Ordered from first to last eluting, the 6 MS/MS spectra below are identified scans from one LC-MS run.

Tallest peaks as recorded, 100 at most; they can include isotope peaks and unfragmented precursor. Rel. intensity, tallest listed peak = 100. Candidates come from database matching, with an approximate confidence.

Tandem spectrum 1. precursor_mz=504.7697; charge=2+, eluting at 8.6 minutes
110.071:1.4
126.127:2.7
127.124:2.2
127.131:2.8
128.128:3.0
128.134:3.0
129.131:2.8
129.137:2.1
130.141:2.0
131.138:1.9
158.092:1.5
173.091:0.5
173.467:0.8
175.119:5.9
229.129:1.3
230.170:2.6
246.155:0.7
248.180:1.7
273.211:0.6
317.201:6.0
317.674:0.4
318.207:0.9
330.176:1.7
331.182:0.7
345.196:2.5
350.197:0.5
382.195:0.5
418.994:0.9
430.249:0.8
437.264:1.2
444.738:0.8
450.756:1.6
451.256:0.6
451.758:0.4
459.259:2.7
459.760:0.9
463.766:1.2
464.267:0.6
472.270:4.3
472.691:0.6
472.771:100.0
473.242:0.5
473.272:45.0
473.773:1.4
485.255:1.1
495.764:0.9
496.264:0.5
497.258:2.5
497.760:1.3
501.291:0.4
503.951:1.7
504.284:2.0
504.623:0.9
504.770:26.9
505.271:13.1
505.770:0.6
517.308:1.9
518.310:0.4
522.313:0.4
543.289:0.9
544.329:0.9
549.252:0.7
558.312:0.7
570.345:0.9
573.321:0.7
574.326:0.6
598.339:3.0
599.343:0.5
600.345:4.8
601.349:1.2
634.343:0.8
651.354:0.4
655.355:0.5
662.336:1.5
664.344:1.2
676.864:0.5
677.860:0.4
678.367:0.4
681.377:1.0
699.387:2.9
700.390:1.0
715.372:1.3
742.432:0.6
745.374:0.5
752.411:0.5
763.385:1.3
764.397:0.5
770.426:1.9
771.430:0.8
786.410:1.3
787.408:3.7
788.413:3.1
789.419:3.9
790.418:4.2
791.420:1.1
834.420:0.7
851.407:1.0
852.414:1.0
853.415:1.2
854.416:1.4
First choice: [+229.1629]-DM[+15.9949]GITAR
Posterior probability: 90%
Fragment ions: 126.127 -> reporter ion | 127.124 -> reporter ion | 127.131 -> reporter ion | 128.128 -> reporter ion | 128.134 -> reporter ion | 129.131 -> reporter ion | 129.137 -> reporter ion | 130.141 -> reporter ion | 131.138 -> reporter ion | 158.092 -> y1-NH3 | 175.119 -> y1 | 229.129 -> y2-NH3 | 230.170 -> tag ion | 246.155 -> y2 | 317.201 -> a1 | 318.207 -> a1 13C | 330.176 -> y3-NH3 | 331.182 -> y3-NH3 13C | 345.196 -> b1 | 472.771 -> parent-CH4SO²⁺ | 473.272 -> parent-CH4SO²⁺ 13C | 473.773 -> parent-CH4SO²⁺ 13C2 | 485.255 -> b3-CH4SO | 495.764 -> parent-H2O²⁺ | 496.264 -> parent-H2O²⁺ 13C | 504.770 -> parent²⁺ | 505.271 -> parent²⁺ 13C | 505.770 -> parent²⁺ 13C2 | 517.308 -> y5 | 518.310 -> y5 13C | 549.252 -> b3 | 598.339 -> b4-CH4SO | 599.343 -> b4-CH4SO 13C | 600.345 -> y6-CH4SO | 601.349 -> y6-CH4SO 13C | 634.343 -> a4 | 662.336 -> b4 | 664.344 -> y6 | 699.387 -> b5-CH4SO | 700.390 -> b5-CH4SO 13C | 745.374 -> b5-H2O | 763.385 -> b5 | 770.426 -> b6-CH4SO | 771.430 -> b6-CH4SO 13C | 834.420 -> b6

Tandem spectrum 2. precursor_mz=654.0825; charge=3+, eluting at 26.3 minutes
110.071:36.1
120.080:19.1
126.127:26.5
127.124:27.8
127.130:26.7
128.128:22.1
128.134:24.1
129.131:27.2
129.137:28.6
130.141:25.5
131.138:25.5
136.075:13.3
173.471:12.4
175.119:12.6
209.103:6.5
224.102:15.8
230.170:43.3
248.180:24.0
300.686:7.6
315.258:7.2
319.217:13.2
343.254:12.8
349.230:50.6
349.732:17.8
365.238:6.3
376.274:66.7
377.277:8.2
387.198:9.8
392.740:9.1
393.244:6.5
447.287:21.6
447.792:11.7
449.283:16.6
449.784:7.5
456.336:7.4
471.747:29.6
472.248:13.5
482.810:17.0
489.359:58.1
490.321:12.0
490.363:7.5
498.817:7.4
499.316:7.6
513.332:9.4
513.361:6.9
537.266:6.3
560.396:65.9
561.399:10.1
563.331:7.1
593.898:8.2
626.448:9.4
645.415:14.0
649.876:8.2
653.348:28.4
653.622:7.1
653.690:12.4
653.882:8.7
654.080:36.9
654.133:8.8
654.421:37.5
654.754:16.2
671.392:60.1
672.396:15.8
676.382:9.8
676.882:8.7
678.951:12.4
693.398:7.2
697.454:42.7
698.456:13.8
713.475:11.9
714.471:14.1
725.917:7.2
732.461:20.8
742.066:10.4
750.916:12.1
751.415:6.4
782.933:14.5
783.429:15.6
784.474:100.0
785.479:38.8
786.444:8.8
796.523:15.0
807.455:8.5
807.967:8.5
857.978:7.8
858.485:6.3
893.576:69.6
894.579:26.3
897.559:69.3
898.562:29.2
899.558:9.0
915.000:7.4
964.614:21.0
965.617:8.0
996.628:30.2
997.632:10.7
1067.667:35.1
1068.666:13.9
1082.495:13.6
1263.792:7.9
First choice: [+229.1629]-IAAGEIIVAPVHALK[+229.1629]
Posterior probability: 99%
Fragment ions: 110.071 -> H immonium | 126.127 -> reporter ion | 127.124 -> reporter ion | 127.130 -> reporter ion | 128.128 -> reporter ion | 128.134 -> reporter ion | 129.131 -> reporter ion | 129.137 -> reporter ion | 130.141 -> reporter ion | 131.138 -> reporter ion | 209.103 -> int. HA | 230.170 -> tag ion | 315.258 -> a1 | 343.254 -> b1 | 349.230 -> y4²⁺ | 349.732 -> y4²⁺ 13C | 376.274 -> y1 | 377.277 -> y1 13C | 447.287 -> y6²⁺ | 447.792 -> y6²⁺ 13C | 482.810 -> y7²⁺ | 489.359 -> y2 | 490.363 -> y2 13C | 560.396 -> y3 | 561.399 -> y3 13C | 654.080 -> parent³⁺ | 671.392 -> b5 | 672.396 -> b5 13C | 697.454 -> y4 | 698.456 -> y4 13C | 784.474 -> b6 | 785.479 -> b6 13C | 796.523 -> y5 | 893.576 -> y6 | 894.579 -> y6 13C | 897.559 -> b7 | 898.562 -> b7 13C | 899.558 -> b7 13C2 | 964.614 -> y7 | 965.617 -> y7 13C | 996.628 -> b8 | 997.632 -> b8 13C | 1067.667 -> b9 | 1068.666 -> b9 13C | 1263.792 -> b11

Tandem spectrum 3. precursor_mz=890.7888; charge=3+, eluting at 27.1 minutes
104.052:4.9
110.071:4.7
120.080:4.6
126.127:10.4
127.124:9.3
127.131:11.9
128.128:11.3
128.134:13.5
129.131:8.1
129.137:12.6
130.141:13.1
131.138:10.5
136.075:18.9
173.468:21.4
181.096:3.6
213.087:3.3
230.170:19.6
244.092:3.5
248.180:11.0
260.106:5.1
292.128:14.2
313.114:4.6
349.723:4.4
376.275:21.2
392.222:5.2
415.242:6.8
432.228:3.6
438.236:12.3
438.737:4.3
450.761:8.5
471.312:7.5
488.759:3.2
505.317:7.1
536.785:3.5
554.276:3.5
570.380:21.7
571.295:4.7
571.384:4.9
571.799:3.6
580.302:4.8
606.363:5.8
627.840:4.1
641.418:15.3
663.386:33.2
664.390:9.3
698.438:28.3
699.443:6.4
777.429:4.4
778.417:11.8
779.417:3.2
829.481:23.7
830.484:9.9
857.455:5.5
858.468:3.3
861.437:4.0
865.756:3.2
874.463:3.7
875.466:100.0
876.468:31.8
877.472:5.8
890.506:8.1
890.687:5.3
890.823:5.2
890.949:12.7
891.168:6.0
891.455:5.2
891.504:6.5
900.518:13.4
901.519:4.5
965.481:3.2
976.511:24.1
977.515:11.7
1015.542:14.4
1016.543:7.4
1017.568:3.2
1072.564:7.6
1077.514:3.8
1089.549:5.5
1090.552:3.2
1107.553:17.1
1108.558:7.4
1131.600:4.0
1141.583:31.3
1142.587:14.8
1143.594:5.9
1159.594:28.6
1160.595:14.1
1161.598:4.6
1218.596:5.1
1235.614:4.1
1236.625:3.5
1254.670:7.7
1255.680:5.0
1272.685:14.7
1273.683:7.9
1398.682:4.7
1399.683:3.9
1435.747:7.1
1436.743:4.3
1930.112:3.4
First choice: [+229.1629]-QLVAGMADGSIYQMTPDGTEK[+229.1629]
Posterior probability: 99%
Fragment ions: 104.052 -> M immonium | 126.127 -> reporter ion | 127.124 -> reporter ion | 127.131 -> reporter ion | 128.128 -> reporter ion | 128.134 -> reporter ion | 129.131 -> reporter ion | 129.137 -> reporter ion | 130.141 -> reporter ion | 131.138 -> reporter ion | 136.075 -> Y immonium | 213.087 -> int. PD | 230.170 -> tag ion | 244.092 -> int. ADG | 260.106 -> int. QM | 292.128 -> int. YQ | 376.275 -> y1 | 438.236 -> y6²⁺ | 438.737 -> y6²⁺ 13C | 471.312 -> b2 | 488.759 -> y7²⁺ | 505.317 -> y2 | 554.276 -> y8²⁺ | 570.380 -> b3 | 571.384 -> b3 13C | 606.363 -> y3 | 641.418 -> b4 | 663.386 -> y4 | 664.390 -> y4 13C | 698.438 -> b5 | 699.443 -> b5 13C | 778.417 -> y5 | 779.417 -> y5 13C | 829.481 -> b6 | 830.484 -> b6 13C | 857.455 -> y6-H2O | 875.466 -> y6 | 876.468 -> y6 13C | 877.472 -> y6 13C2 | 900.518 -> b7 | 901.519 -> b7 13C | 976.511 -> y7 | 977.515 -> y7 13C | 1015.542 -> b8 | 1016.543 -> b8 13C | 1072.564 -> b9 | 1089.549 -> y8-H2O | 1090.552 -> y8-H2O 13C | 1107.553 -> y8 | 1108.558 -> y8 13C | 1131.600 -> a10 | 1141.583 -> b10-H2O | 1142.587 -> b10-H2O 13C | 1143.594 -> b10-H2O 13C2 | 1159.594 -> b10 | 1160.595 -> b10 13C | 1161.598 -> b10 13C2 | 1218.596 -> y9-NH3 | 1235.614 -> y9 | 1236.625 -> y9 13C | 1254.670 -> b11-H2O | 1255.680 -> b11-H2O 13C | 1272.685 -> b11 | 1273.683 -> b11 13C | 1398.682 -> y10 | 1399.683 -> y10 13C | 1435.747 -> b12 | 1436.743 -> b12 13C

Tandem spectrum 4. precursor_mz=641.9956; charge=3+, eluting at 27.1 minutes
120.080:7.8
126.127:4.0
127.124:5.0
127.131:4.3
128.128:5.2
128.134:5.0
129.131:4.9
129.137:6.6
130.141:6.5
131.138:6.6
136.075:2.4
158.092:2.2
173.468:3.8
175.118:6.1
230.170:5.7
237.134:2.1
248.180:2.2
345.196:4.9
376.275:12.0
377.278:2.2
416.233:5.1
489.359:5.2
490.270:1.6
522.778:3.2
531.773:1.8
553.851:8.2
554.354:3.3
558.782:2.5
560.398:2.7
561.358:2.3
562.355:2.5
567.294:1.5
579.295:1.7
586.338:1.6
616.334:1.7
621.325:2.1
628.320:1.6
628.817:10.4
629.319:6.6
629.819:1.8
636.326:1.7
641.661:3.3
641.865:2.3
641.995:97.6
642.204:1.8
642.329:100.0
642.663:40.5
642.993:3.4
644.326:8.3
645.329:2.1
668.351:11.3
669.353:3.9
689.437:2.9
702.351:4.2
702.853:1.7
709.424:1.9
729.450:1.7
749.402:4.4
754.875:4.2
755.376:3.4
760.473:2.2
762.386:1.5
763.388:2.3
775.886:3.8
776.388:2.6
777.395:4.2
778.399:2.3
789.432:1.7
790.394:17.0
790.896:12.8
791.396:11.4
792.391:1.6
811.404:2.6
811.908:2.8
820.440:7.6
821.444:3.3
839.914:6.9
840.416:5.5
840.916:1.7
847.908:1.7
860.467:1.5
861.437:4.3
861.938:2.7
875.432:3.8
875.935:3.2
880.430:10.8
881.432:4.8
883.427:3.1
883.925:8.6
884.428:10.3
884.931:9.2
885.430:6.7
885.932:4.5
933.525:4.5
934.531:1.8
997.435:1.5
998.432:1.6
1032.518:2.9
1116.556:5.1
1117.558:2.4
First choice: [+229.1629]-DAPMFPRPDFFAGAR
Posterior probability: 99%
Fragment ions: 120.080 -> F immonium | 126.127 -> reporter ion | 127.124 -> reporter ion | 127.131 -> reporter ion | 128.128 -> reporter ion | 128.134 -> reporter ion | 129.131 -> reporter ion | 129.137 -> reporter ion | 130.141 -> reporter ion | 131.138 -> reporter ion | 158.092 -> y1-NH3 | 175.118 -> y1 | 230.170 -> tag ion | 345.196 -> b1 | 416.233 -> b2 | 522.778 -> b7²⁺ | 558.782 -> y10-NH3²⁺ | 567.294 -> y10²⁺ | 616.334 -> a4 | 628.817 -> b9²⁺ | 629.319 -> int. PMFPR | 641.995 -> parent³⁺ | 642.329 -> parent³⁺ 13C | 642.663 -> parent³⁺ 13C2 | 642.993 -> parent³⁺ 13C3 | 644.326 -> b4 | 645.329 -> b4 13C | 668.351 -> y6 | 669.353 -> y6 13C | 702.351 -> b10²⁺ | 702.853 -> b10²⁺ 13C | 754.875 -> y13²⁺ | 755.376 -> y13²⁺ 13C | 775.886 -> b11²⁺ | 776.388 -> b11²⁺ 13C | 790.394 -> y14²⁺ | 790.896 -> y14²⁺ 13C | 791.396 -> y14²⁺ 13C2 | 811.404 -> b12²⁺ | 811.908 -> b12²⁺ 13C | 839.914 -> b13²⁺ | 840.416 -> b13²⁺ 13C | 840.916 -> b13²⁺ 13C2 | 875.432 -> b14²⁺ | 875.935 -> b14²⁺ 13C | 880.430 -> y8 | 881.432 -> y8 13C | 1116.556 -> y10-NH3 | 1117.558 -> y10-NH3 13C

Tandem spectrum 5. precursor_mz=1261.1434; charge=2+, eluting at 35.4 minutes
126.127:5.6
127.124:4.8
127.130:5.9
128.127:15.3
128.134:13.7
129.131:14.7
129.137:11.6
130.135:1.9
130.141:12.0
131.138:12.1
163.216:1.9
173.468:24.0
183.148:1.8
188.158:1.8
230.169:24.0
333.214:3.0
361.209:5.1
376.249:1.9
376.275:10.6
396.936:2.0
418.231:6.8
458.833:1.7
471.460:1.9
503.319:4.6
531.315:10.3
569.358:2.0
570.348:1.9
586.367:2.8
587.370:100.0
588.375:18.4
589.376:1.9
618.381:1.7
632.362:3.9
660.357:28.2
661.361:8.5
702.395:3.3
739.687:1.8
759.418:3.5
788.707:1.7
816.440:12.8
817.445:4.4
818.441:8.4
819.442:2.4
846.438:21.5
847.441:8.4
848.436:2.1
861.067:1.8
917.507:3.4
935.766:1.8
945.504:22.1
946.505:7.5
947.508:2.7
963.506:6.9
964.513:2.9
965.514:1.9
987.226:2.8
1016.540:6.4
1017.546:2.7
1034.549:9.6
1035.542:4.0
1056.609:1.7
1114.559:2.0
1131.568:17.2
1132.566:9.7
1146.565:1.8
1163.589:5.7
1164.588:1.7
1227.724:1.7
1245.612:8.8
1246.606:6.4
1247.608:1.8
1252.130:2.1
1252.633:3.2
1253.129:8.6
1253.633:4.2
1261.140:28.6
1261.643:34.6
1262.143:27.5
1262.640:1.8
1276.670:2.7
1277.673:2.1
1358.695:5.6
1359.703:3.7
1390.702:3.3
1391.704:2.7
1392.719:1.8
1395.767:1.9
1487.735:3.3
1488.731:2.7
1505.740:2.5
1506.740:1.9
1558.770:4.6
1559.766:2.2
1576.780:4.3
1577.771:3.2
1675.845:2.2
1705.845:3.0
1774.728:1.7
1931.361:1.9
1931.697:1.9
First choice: [+229.1629]-MGLEWVADNIEAFGGDPNK[+229.1629]
Posterior probability: 99%
Fragment ions: 126.127 -> reporter ion | 127.124 -> reporter ion | 127.130 -> reporter ion | 128.127 -> reporter ion | 128.134 -> reporter ion | 129.131 -> reporter ion | 129.137 -> reporter ion | 130.135 -> reporter ion | 130.141 -> reporter ion | 131.138 -> reporter ion | 230.169 -> tag ion | 333.214 -> a1 | 361.209 -> b1 | 376.275 -> y1 | 418.231 -> b2 | 503.319 -> a3 | 531.315 -> b3 | 569.358 -> y3-H2O | 570.348 -> y3-NH3 | 587.370 -> y3 | 588.375 -> y3 13C | 589.376 -> y3 13C2 | 632.362 -> a4 | 660.357 -> b4 | 661.361 -> b4 13C | 702.395 -> y4 | 759.418 -> y5 | 816.440 -> y6 | 817.445 -> y6 13C | 818.441 -> a5 | 819.442 -> a5 13C | 846.438 -> b5 | 847.441 -> b5 13C | 917.507 -> a6 | 945.504 -> b6 | 946.505 -> b6 13C | 947.508 -> b6 13C2 | 963.506 -> y7 | 964.513 -> y7 13C | 965.514 -> y7 13C2 | 1016.540 -> b7 | 1017.546 -> b7 13C | 1034.549 -> y8 | 1131.568 -> b8 | 1132.566 -> b8 13C | 1146.565 -> y9-NH3 | 1163.589 -> y9 | 1164.588 -> y9 13C | 1245.612 -> b9 | 1246.606 -> b9 13C | 1247.608 -> b9 13C2 | 1252.130 -> parent-H2O²⁺ | 1252.633 -> parent-H2O²⁺ 13C | 1253.129 -> parent-H2O²⁺ 13C2 | 1253.633 -> parent-H2O²⁺ 13C3 | 1261.140 -> parent²⁺ | 1261.643 -> parent²⁺ 13C | 1262.143 -> parent²⁺ 13C2 | 1262.640 -> parent²⁺ 13C3 | 1276.670 -> y10 | 1277.673 -> y10 13C | 1358.695 -> b10 | 1359.703 -> b10 13C | 1390.702 -> y11 | 1391.704 -> y11 13C | 1487.735 -> b11 | 1488.731 -> b11 13C | 1505.740 -> y12 | 1506.740 -> y12 13C | 1558.770 -> b12 | 1559.766 -> b12 13C | 1576.780 -> y13 | 1577.771 -> y13 13C | 1705.845 -> b13

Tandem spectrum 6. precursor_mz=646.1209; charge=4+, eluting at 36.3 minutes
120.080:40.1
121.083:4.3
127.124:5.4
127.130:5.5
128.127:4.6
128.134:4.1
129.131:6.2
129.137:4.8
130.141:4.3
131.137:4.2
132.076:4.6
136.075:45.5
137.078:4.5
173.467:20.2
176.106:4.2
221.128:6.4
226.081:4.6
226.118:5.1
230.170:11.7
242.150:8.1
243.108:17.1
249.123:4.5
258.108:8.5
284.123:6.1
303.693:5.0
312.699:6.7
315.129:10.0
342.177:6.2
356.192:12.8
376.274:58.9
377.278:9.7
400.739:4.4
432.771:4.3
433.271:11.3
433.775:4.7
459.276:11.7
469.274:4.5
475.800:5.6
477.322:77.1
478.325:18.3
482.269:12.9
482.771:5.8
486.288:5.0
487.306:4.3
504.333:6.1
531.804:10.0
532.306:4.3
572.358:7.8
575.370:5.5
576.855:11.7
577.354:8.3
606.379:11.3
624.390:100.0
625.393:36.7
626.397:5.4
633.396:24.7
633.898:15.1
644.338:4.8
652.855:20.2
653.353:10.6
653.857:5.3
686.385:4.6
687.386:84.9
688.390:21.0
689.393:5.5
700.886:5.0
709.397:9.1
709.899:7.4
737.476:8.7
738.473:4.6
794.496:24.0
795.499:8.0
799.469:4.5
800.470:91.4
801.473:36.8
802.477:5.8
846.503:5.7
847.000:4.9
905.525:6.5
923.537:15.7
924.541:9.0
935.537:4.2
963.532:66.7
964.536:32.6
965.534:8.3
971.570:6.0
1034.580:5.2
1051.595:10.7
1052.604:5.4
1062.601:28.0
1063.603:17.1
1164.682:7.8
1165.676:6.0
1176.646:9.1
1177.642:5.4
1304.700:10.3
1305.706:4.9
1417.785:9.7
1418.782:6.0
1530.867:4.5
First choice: [+229.1629]-TQLDIYVNQLLQEGIFTK[+229.1629]
Posterior probability: 99%
Fragment ions: 120.080 -> F immonium | 121.083 -> F immonium 13C | 127.124 -> reporter ion | 127.130 -> reporter ion | 128.127 -> reporter ion | 128.134 -> reporter ion | 129.131 -> reporter ion | 129.137 -> reporter ion | 130.141 -> reporter ion | 131.137 -> reporter ion | 136.075 -> Y immonium | 137.078 -> Y immonium 13C | 221.128 -> int. FT-CO | 230.170 -> tag ion | 242.150 -> int. QL | 243.108 -> int. NQ | 249.123 -> int. FT | 258.108 -> int. QE | 303.693 -> y3-H2O²⁺ | 312.699 -> y3²⁺ | 315.129 -> int. QEG | 342.177 -> int. VNQ | 356.192 -> int. NQL | 376.274 -> y1 | 377.278 -> y1 13C | 459.276 -> b2 | 469.274 -> int. NQLL | 477.322 -> y2 | 478.325 -> y2 13C | 572.358 -> b3 | 606.379 -> y3-H2O | 624.390 -> y3 | 625.393 -> y3 13C | 626.397 -> y3 13C2 | 687.386 -> b4 | 688.390 -> b4 13C | 689.393 -> b4 13C2 | 737.476 -> y4 | 738.473 -> y4 13C | 794.496 -> y5 | 795.499 -> y5 13C | 800.470 -> b5 | 801.473 -> b5 13C | 802.477 -> b5 13C2 | 905.525 -> y6-H2O | 923.537 -> y6 | 924.541 -> y6 13C | 935.537 -> a6 | 963.532 -> b6 | 964.536 -> b6 13C | 965.534 -> b6 13C2 | 1051.595 -> y7 | 1052.604 -> y7 13C | 1062.601 -> b7 | 1063.603 -> b7 13C | 1164.682 -> y8 | 1165.676 -> y8 13C | 1176.646 -> b8 | 1177.642 -> b8 13C | 1304.700 -> b9 | 1305.706 -> b9 13C | 1417.785 -> b10 | 1418.782 -> b10 13C | 1530.867 -> b11

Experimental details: Origin (species): Thermochaetoides thermophila. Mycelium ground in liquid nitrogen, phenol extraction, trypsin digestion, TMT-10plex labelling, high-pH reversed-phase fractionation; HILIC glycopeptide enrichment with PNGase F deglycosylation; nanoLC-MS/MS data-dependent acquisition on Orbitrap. Experimental condition: strain: CGMCC 3.17990; material: mycelium; medium: CCM medium; time: 3 days growth; temperature: 30, 50 and 55 °C mixed in one TMT set; fraction: 1. The protease here was trypsin. Spectra from Q Exactive Plus, fragmentation method HCD.